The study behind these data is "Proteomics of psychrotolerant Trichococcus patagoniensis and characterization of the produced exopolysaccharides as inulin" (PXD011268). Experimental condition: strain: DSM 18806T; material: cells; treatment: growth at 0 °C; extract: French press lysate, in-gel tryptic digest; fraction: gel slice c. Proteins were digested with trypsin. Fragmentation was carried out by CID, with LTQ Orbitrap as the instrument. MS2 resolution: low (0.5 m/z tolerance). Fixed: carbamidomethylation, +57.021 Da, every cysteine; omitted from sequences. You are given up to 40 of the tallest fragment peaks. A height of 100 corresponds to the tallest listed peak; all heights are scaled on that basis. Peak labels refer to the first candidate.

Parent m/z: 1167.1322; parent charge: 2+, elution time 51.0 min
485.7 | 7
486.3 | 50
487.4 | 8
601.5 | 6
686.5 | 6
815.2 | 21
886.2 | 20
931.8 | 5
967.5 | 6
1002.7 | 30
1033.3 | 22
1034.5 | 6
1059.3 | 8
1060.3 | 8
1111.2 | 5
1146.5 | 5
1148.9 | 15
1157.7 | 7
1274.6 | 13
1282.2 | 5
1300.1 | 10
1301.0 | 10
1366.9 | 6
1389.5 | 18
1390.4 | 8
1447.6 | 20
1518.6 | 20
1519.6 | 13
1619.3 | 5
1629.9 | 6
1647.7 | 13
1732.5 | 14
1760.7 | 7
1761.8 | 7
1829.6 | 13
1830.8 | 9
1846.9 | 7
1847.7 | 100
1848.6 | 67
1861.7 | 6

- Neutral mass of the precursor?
  The value is 2332.250 Da, the product of (m/z − 1.00728) and 2.

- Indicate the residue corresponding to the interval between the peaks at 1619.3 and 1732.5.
  That is a gap of 113.2, so it matches leucine or isoleucine (L/I) (residue mass 113.1).

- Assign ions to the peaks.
  486.3 y4+; 886.2 y8+; 1033.3 y9+; 1146.5 y10+; 1274.6 y11+; 1389.5 y12+; 1647.7 y14+; 1760.7 y15+; 1861.7 y16+; 931.8 y16++; 1002.7 y18++; 1060.3 y19++; 1059.3 b10+; 1447.6 b13+; 1619.3 b15+; 1732.5 b16+; 1847.7 b17+; 1829.6 b17-H2O+; 815.2 b8+ or y7+; 1518.6 y13+ or b14+; 487.4 y4+ isotope; 1034.5 y9+ isotope; 1390.4 y12+ isotope; 1761.8 y15+ isotope; 1830.8 b17-H2O+ isotope; 1848.6 b17+ isotope

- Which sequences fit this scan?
  LTDAATLEEDKLFATLDPLTR 0.90

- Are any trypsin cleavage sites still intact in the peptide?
  Cleavage did not occur after K11; the total is 1.